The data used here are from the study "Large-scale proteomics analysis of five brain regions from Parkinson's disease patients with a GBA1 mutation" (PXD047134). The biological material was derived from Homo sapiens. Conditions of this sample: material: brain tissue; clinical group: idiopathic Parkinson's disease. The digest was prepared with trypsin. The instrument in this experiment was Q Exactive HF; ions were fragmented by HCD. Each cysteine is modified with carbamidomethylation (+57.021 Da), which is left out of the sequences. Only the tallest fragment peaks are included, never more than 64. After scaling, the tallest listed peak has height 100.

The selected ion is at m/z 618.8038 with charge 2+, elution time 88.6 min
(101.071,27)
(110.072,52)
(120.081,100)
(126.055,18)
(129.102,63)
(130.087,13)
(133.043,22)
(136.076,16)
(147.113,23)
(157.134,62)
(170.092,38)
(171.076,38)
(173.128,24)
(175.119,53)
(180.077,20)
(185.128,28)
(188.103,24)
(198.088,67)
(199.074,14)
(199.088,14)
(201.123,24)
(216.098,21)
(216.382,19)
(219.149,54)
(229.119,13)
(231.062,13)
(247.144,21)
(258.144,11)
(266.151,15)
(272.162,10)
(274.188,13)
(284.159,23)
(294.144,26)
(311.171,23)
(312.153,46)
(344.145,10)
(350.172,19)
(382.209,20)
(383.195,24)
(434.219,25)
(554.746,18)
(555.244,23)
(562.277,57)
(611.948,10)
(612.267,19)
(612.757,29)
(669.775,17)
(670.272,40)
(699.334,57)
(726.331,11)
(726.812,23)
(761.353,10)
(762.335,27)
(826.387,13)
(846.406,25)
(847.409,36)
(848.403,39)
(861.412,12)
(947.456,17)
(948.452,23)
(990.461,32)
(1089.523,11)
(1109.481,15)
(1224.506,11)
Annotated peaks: 147.113 -> y1 +K | 861.412 -> y7 | 990.461 -> y8 +E | 1089.523 -> y9 +V | 247.144 -> b2 +FV | 129.102 -> y1-H2O | 130.087 -> y1-NH3 | 219.149 -> a2 | 120.081 -> imm F
Candidate: FVELDEEEVK
Assignment confidence: more likely than not, 75%
Measured neutral mass: 1235.593 Da